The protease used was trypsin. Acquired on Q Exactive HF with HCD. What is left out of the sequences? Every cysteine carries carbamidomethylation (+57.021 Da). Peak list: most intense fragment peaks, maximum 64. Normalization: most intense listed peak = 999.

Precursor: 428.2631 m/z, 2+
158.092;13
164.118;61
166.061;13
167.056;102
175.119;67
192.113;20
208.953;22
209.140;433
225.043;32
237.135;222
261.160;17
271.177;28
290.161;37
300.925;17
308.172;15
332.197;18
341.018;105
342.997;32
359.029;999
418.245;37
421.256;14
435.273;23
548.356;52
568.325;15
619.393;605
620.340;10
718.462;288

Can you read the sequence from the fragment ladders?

The uncharged mass of the precursor at m/z 428.2631 (2+) is 854.512 Da.

y-ion series, C-terminus onward, starting at 19.018 (water plus a proton):
y1 175.119: +156.101 = R
y3 435.273: +260.154 = perhaps F + L/I (order unknown)
y4 548.356: +113.083 = L/I
y5 619.393: +71.037 = A
y6 718.462: +99.069 = V
Remainder from the last y ion to MH+: 137.06 = H

b series | from N-terminus | start H+ (1.007):
b2 237.135: +236.128 = perhaps H + V (order unknown)
b3 308.172: +71.037 = A
b4 421.256: +113.084 = L/I
b5 568.325: +147.069 = F
From: last b ion; to: whole peptide (MH+ - H2O); difference: 269.18 = perhaps L/I + R (order unknown)

The complement of y 175.119 lies 113.08 from b 568.325: L/I

This spectrum was matched to HVALFIR, which has a computed mass of 854.513 Da. These steps cannot tell L from I.

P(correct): 0.99
Peak annotations:
- 158.09: y_1-NH3
- 175.12: y_1
- 209.14: a_2
- 237.14: b_2
- 261.16: LF internal
- 271.18: y_2-NH3
- 290.16: b_3-H2O
- 308.17: b_3
- 332.20: ALF internal
- 418.25: y_3-NH3
- 421.26: b_4
- 435.27: y_3
- 548.36: y_4
- 568.33: b_5
- 619.39: y_5
- 718.46: y_6